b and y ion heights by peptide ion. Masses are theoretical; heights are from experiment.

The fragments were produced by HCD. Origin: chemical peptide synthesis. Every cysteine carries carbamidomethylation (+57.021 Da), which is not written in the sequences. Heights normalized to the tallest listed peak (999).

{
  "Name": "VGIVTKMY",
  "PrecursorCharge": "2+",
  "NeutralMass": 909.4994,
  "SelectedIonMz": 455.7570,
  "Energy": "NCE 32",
  "productMz": [157.097, 182.081, 270.181, 313.122, 321.170, 369.250, 377.712, 441.217, 470.297, 542.264, 598.392, 641.333, 754.417, 811.438],
  "intensity": [460, 350, 689, 310, 30, 30, 20, 829, 30, 999, 20, 779, 100, 470],
  "annotation": ["b2", "y1", "b3", "y2", "y5++", "b4", "y6++", "y3", "b5", "y4", "b6", "y5", "y6", "y7"]
}

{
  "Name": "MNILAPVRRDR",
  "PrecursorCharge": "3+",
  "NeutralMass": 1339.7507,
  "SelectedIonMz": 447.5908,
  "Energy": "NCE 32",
  "productMz": [175.119, 246.091, 290.146, 359.175, 399.738, 435.257, 491.799, 548.341, 583.827, 602.348, 605.362],
  "intensity": [999, 858, 24, 106, 47, 247, 388, 165, 35, 59, 200],
  "annotation": ["y1", "b2", "y2", "b3", "y6++", "y7++", "y8++", "y9++", "b10++", "y4", "y10++"]
}

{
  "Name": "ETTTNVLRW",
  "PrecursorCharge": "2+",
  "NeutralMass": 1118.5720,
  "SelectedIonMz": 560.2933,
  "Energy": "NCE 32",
  "productMz": [205.097, 231.098, 332.145, 361.198, 394.724, 474.282, 547.236, 573.351, 646.304, 687.394, 788.441, 889.489, 915.489, 990.537],
  "intensity": [130, 110, 20, 470, 30, 799, 10, 579, 20, 999, 719, 759, 40, 60],
  "annotation": ["y1", "b2", "b3", "y2", "y6++", "y3", "b5", "y4", "b6", "y5", "y6", "y7", "b8", "y8"]
}

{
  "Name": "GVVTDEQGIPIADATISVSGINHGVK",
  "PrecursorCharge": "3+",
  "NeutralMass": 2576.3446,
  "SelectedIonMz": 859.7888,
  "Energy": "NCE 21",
  "productMz": [147.113, 157.097, 256.166, 303.203, 357.213, 472.240, 554.305, 601.283, 724.410, 729.341, 734.891, 786.363, 791.433, 811.442, 839.960, 896.502, 899.447, 910.510, 925.013, 989.042, 997.543, 1053.563, 1110.627, 1111.077, 1161.600, 1211.135, 1282.711, 1468.775, 1678.912],
  "intensity": [10, 70, 180, 10, 120, 60, 10, 100, 40, 110, 30, 40, 30, 80, 999, 110, 160, 20, 509, 180, 80, 150, 20, 170, 240, 20, 10, 10, 40],
  "annotation": ["y1", "b2", "b3", "y3", "b4", "b5", "y5", "b6", "y7", "b7", "y15++", "b8", "y16++", "y8", "y17++", "y18++", "b9", "y9", "y19++", "y20++", "y10", "y21++", "y11", "y22++", "y23++", "y24++", "y13", "y15", "y17"]
}

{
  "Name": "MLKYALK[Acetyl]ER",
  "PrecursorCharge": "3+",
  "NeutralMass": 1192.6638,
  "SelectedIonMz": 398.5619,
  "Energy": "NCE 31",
  "productMz": [175.119, 237.637, 245.132, 294.179, 304.162, 474.267, 475.277, 531.819, 536.290, 587.351, 607.327, 658.388, 720.411, 821.452, 949.547],
  "intensity": [210, 10, 30, 10, 260, 699, 260, 30, 40, 300, 80, 480, 20, 999, 40],
  "annotation": ["y1", "y3++", "b2", "y4++", "y2", "y3", "y7++", "y8++", "b4", "y4", "b5", "y5", "b6", "y6", "y7"]
}

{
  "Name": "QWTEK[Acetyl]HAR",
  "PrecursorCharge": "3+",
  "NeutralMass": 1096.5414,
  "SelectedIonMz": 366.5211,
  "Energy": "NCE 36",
  "productMz": [175.119, 192.111, 246.156, 277.164, 341.685, 383.215, 392.209, 553.320, 682.363, 783.411],
  "intensity": [629, 280, 959, 250, 60, 999, 60, 569, 210, 70],
  "annotation": ["y1", "y3++", "y2", "y4++", "y5++", "y3", "y6++", "y4", "y5", "y6"]
}

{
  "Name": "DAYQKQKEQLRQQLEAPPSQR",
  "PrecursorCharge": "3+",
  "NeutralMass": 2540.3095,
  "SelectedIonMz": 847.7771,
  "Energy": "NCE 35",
  "productMz": [175.119, 187.071, 292.661, 303.178, 350.135, 390.210, 478.193, 487.262, 584.315, 606.288, 655.352, 694.868, 711.894, 734.347, 758.897, 775.924, 784.395, 822.926, 840.445, 862.442, 879.468, 897.479, 904.492, 943.990, 968.522, 979.508, 991.484, 1025.537, 1032.569, 1096.598, 1153.596, 1178.130],
  "intensity": [439, 195, 97, 49, 402, 12, 85, 122, 560, 37, 658, 37, 171, 134, 49, 426, 195, 49, 609, 37, 37, 146, 816, 49, 999, 97, 24, 97, 719, 244, 97, 49],
  "annotation": ["y1", "b2", "y5++", "y2", "b3", "y3", "b4", "y4", "y5", "b5", "y6", "b11++", "y12++", "b6", "b12++", "y13++", "y7", "b13++", "y14++", "b7", "b14++", "y8", "y15++", "b15++", "y16++", "b16++", "b8", "y9", "y17++", "y18++", "y10", "y19++"]
}

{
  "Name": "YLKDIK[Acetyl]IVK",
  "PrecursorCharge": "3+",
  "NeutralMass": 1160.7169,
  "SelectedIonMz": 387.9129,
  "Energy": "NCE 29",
  "productMz": [147.113, 246.181, 265.189, 277.155, 359.265, 443.292, 499.834, 520.277, 529.371, 633.361, 642.455, 757.482, 803.466, 885.577],
  "intensity": [869, 599, 40, 100, 450, 759, 340, 340, 589, 240, 160, 999, 110, 110],
  "annotation": ["y1", "y2", "y4++", "b2", "y3", "y7++", "y8++", "b4", "y4", "b5", "y5", "y6", "b6", "y7"]
}

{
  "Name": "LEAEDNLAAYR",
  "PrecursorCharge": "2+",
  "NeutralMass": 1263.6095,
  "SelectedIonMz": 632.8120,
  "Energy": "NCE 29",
  "productMz": [175.119, 243.134, 314.171, 338.182, 409.219, 443.214, 480.257, 511.749, 593.341, 707.383, 822.410, 951.453, 1022.490, 1151.533],
  "intensity": [80, 549, 130, 80, 170, 10, 280, 20, 120, 140, 360, 280, 999, 140],
  "annotation": ["y1", "b2", "b3", "y2", "y3", "b4", "y4", "y9++", "y5", "y6", "y7", "y8", "y9", "y10"]
}

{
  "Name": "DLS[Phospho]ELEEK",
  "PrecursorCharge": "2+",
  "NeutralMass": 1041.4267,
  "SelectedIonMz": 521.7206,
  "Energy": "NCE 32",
  "productMz": [147.113, 229.118, 276.155, 405.198, 518.282, 647.325, 814.323],
  "intensity": [999, 210, 250, 260, 470, 230, 340],
  "annotation": ["y1", "b2", "y2", "y3", "y4", "y5", "y6"]
}

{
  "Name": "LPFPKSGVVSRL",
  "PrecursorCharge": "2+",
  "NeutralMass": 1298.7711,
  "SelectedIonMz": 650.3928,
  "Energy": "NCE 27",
  "productMz": [132.102, 211.144, 288.203, 358.213, 359.216, 375.235, 423.264, 455.265, 463.279, 471.790, 474.303, 545.324, 583.360, 584.846, 593.851, 630.393, 670.392, 717.425, 826.482, 845.520, 925.551, 942.573, 1089.641, 1186.694],
  "intensity": [30, 310, 10, 250, 20, 10, 70, 30, 10, 559, 30, 689, 30, 120, 999, 90, 30, 220, 20, 90, 20, 919, 290, 30],
  "annotation": ["y1", "b2", "y2", "b3", "y7++", "y3", "y8++", "b4", "b9++", "y9++", "y4", "y10++", "b5", "b11++", "y11++", "y6", "b6", "y7", "b8", "y8", "b9", "y9", "y10", "y11"]
}